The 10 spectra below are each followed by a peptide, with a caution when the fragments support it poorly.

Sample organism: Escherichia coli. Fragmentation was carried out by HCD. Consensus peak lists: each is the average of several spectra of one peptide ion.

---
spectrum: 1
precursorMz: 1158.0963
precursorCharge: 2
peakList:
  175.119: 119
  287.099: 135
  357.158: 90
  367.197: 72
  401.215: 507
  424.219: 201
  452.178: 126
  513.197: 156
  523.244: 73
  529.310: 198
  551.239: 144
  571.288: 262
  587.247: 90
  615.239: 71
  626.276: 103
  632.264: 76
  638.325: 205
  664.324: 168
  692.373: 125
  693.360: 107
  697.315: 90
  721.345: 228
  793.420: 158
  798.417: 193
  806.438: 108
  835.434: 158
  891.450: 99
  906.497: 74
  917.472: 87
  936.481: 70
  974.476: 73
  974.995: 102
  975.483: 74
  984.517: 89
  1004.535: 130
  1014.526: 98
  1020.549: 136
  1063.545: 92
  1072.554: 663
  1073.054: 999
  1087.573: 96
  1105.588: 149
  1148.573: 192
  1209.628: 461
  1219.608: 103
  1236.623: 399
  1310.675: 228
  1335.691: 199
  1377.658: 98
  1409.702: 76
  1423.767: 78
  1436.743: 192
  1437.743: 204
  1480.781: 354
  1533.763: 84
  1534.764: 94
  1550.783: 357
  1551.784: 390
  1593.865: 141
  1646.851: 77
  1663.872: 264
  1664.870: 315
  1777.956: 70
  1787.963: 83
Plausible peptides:
1) AVPVC(+57.02)GHLGLTPQ(+0.98)SVNIFGGYK - moderate
2) AVPVC(+57.02)GHLGLTPQSVN(+0.98)IFGGYK - very low
Organism: Escherichia coli
Labelled peaks (top candidate):
y20(2+) 1073.054
y5 571.288
b7 721.345
y4 424.219
y7 798.417
internal-PVC(+57.02)GHL 664.324
b11 1105.588
internal-PVC(+57.02)GH 551.239
b10 1004.535
a7 693.360
b19(2+) 974.995
b9 891.450
b11-H2O 1087.573
internal-PVC(+57.02) 357.158
y9 984.517
b19(2+) isotope 975.483
y3 367.197

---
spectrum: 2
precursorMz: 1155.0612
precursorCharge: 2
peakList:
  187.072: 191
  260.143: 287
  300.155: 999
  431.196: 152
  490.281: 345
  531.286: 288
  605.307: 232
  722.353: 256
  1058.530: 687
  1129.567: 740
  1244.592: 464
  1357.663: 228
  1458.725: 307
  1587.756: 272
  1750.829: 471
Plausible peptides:
1) DALMKYETIDAPQIDDLMAR - very high
Mods: none
Organism: Escherichia coli
Labelled peaks:
b3 300.155
y10 1129.567
y9 1058.530
y15 1750.829
y11 1244.592
y4 490.281
y13 1458.725
internal-MK 260.143
y14 1587.756
b6 722.353
y5 605.307
b2 187.072
b4 431.196

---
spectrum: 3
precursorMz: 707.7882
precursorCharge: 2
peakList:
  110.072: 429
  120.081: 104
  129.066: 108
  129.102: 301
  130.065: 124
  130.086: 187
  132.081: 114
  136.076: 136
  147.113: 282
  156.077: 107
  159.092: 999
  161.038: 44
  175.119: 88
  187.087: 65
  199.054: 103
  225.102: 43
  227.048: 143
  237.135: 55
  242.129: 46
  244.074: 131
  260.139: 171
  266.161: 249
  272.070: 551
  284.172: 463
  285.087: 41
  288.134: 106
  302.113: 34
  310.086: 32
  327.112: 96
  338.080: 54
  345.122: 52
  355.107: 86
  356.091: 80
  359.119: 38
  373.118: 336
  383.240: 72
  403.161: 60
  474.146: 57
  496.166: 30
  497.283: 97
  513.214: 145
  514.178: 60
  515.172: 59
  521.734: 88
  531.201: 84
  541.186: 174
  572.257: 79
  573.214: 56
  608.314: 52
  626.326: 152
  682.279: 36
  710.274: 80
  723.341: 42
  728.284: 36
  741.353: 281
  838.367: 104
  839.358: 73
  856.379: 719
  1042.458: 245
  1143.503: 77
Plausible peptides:
1) C(+39.99)QTWDDENVHK - very high
Mods: cyclised carbamidomethylation on C1
Labelled peaks:
W immonium 159.092
y7 856.379
b2 272.070
y2 284.172
H immonium 110.072
b3 373.118
y1-H2O 129.102
y1 147.113
y6 741.353
y2-H2O 266.161
y8 1042.458
y1-NH3 130.086
b4-H2O 541.186
internal-TW-CO 260.139
y5 626.326
a2 244.074
internal-TW 288.134
y7-H2O 838.367
y4 497.283
y8(2+) 521.734
b3-H2O 355.107
b3-NH3 356.091
y9(2+) 572.257
y9 1143.503
y7-NH3 839.358
y3 383.240
internal-TWD 403.161
internal-DDEN 474.146
internal-VH 237.135
y5-H2O 608.314
a3 345.122
y6-H2O 723.341
internal-DEN 359.119
internal-WD 302.113

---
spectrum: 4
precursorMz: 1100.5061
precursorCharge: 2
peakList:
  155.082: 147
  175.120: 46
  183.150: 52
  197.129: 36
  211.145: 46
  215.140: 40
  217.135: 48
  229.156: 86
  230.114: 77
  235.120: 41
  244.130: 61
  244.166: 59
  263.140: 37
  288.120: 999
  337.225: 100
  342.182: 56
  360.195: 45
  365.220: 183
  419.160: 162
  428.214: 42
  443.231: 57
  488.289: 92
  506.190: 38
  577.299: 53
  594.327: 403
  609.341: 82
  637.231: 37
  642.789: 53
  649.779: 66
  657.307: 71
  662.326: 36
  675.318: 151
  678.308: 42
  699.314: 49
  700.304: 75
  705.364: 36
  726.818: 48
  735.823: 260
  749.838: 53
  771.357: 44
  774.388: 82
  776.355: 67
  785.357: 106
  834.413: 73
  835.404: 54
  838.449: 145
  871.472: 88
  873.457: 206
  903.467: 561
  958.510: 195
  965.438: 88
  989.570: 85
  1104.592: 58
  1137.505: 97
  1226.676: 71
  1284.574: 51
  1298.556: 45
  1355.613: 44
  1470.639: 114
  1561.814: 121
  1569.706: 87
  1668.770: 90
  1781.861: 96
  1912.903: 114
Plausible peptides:
1) ATPHINAEMGDFADVVLMPGD - very high
Mods: none
Organism: Escherichia coli
Labelled peaks:
y3 288.120
b14(2+) 735.823
y4 419.160
b2-H2O 155.082
b18 1912.903
b14 1470.639
b15(2+) 785.357
b11 1137.505
b17 1781.861
b16 1668.770
b15 1569.706
b8 834.413
b15-H2O(2+) 776.355
internal-LMP 342.182
b8 isotope 835.404
b12(2+) 642.789
b12 1284.574
b14-H2O(2+) 726.818
b13 1355.613
b13(2+) 678.308
internal-INAE 428.214
internal-PH 235.120
b7 705.364
internal-PHINAE 662.326

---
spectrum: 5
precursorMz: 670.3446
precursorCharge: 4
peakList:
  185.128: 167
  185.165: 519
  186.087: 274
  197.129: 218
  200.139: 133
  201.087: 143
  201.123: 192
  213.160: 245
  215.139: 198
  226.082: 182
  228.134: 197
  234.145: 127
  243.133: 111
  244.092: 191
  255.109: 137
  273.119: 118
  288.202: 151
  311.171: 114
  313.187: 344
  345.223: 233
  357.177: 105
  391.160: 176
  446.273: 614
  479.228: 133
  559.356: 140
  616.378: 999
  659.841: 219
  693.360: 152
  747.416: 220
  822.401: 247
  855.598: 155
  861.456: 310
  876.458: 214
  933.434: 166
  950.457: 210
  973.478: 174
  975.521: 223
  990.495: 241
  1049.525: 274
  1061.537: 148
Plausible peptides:
1) ANSYVIGDRATDIQLAENMGITGLR - high
Mods: none
Organism: Escherichia coli
Labelled peaks:
y6 616.378
y4 446.273
internal-VI-CO 185.165
internal-QLA 313.187
y8 861.456
b2 186.087
internal-VI 213.160
y9 990.495
y3 345.223
y7 747.416
internal-IT-H2O 197.129
internal-IT 215.139
internal-EN 244.092
internal-EN-H2O 226.082
y9-NH3 973.478
internal-LA 185.128
y2 288.202
y10 1061.537
internal-AE 201.087
y5 559.356
b3-H2O 255.109
b3 273.119
internal-DIQ 357.177

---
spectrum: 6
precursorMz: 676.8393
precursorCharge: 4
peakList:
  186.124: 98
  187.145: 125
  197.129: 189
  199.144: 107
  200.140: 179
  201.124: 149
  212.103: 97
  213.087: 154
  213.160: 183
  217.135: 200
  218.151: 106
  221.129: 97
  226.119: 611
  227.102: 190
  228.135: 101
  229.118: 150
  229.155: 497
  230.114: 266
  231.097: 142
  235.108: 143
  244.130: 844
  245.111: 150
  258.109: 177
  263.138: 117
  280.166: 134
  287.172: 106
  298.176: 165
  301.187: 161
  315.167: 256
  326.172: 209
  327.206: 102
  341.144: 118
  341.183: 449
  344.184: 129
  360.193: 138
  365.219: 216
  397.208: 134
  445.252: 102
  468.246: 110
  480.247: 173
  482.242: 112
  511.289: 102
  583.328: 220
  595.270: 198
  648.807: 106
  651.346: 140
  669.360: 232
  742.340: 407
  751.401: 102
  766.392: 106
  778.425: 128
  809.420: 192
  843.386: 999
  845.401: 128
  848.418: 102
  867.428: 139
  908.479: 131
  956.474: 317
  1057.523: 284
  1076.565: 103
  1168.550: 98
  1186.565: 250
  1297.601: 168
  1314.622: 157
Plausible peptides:
1) ATAAPVTGPLADDPIQETITFDDFAK - very high
Mods: none
Labelled peaks:
y7 843.386
b3 244.130
b3-H2O 226.119
internal-TAAP 341.183
y6 742.340
y8 956.474
y9 1057.523
internal-QE-CO 230.114
b4 315.167
y10 1186.565
b8 669.360
y3 365.219
internal-DPI 326.172
y5 595.270
internal-PV 197.129
y2-H2O 200.140
internal-QE 258.109
y4 480.247
y11-NH3 1297.601
internal-PVT 298.176
y11 1314.622
internal-DP 213.087
y2-NH3 201.124
internal-ET 231.097
b8-H2O 651.346
internal-PVT-H2O 280.166
internal-PLAD 397.208
internal-ETI 344.184
internal-PIQE 468.246
y11-H2O(2+) 648.807
y2 218.151
a4 287.172
b6 511.289
y10-H2O 1168.550

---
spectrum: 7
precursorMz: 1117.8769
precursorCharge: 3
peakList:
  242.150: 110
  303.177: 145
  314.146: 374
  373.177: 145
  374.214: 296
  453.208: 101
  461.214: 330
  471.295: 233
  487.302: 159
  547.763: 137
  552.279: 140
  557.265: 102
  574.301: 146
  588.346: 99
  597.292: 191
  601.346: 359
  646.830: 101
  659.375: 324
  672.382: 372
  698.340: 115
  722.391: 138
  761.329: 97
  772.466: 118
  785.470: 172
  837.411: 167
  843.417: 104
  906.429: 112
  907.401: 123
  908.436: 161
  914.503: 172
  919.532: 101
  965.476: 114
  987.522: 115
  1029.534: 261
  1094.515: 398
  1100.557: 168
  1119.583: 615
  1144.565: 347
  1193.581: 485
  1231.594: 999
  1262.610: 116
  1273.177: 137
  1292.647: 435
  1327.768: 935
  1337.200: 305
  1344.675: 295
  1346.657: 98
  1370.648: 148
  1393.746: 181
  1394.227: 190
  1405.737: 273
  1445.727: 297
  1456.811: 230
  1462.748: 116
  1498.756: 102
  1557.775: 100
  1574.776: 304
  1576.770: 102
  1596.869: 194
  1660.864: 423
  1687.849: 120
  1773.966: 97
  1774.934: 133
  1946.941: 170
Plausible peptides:
1) DKLAAITDWTAEN(+0.98)VHHAIQATADELEVGM(+15.99)GK - low
2) PESIFDYRFEDFEIEGYDPHPGIKAPVAI - very low
Labelled peaks (top candidate):
b21(2+) 1144.565
b29(2+) 1574.776
y25(2+) 1370.648
y27(2+) 1462.748
y23(2+) 1262.610
y16(2+) 843.417
y13-H2O 1346.657

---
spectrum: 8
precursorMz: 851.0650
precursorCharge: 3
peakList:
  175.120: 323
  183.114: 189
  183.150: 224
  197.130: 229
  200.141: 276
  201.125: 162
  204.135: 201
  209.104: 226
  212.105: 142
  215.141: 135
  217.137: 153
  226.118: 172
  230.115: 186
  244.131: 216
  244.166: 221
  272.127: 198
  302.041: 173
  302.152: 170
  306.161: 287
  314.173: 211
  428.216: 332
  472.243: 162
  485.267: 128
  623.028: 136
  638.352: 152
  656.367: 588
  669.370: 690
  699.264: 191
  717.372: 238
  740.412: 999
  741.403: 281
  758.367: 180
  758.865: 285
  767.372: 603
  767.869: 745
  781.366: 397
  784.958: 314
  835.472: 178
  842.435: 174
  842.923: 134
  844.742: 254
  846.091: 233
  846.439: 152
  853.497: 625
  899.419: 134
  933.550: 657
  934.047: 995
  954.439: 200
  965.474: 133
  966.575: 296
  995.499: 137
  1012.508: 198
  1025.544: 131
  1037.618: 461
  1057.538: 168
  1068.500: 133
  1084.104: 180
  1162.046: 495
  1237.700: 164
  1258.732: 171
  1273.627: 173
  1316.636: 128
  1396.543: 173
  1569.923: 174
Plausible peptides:
1) ATFGNMGM(+15.99)N(+0.98)DEETVALIAGGHTLGK - moderate
2) ATFGNM(+15.99)GMN(+0.98)DEETVALIAGGHTLGK - very low
3) ATFGN(+0.98)MGM(+15.99)NDEETVALIAGGHTLGK - very low
Organism: Escherichia coli
Labelled peaks (top candidate):
y8 740.412
y7 669.370
y9 853.497
y11 1037.618
y10 966.575
y8 isotope 741.403
y2 204.135
y9-H2O 835.472
b3-H2O 302.152
y4-NH3(2+) 201.125
y19(2+) 965.474

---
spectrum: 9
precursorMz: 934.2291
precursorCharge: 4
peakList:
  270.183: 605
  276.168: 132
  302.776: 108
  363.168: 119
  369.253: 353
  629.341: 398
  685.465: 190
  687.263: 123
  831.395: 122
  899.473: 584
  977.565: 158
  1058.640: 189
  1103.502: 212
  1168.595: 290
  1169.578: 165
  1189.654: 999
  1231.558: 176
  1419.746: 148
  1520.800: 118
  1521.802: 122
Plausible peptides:
1) AVVVIDEN(+0.98)DNVIFSQLVDEITTEPDYEAALAVLK - very low
2) AVVVIDENDN(+0.98)VIFSQLVDEITTEPDYEAALAVLK - very low
Labelled peaks (top candidate):
y11 1189.654
b3 270.183
b4 369.253
y7 685.465
b11 1169.578
y9 977.565
y13 1419.746
y14 isotope 1521.802
internal-FSQ 363.168
y14 1520.800

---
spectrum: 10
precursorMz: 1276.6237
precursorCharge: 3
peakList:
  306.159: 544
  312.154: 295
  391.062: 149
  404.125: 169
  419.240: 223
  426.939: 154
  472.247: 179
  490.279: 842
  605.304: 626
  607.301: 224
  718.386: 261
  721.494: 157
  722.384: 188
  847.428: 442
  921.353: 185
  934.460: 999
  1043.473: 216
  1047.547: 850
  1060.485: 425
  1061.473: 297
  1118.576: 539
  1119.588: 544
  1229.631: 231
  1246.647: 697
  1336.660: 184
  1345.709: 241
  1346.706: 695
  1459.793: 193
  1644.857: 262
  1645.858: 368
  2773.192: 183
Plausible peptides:
1) DKDSIDADSLPEPDVLAAEAMGELVQALSELDALMR - high
Mods: none
Organism: Escherichia coli
Labelled peaks:
y8 934.460
y9 1047.547
y4 490.279
y11 1246.647
y5 605.304
y10 isotope 1119.588
y2 306.159
y10 1118.576
y7 847.428
b10 1060.485
y15 isotope 1645.858
b10 isotope 1061.473
internal-PDV 312.154
y15 1644.857
y6 718.386
y12 1345.709
y11-NH3 1229.631
y3 419.240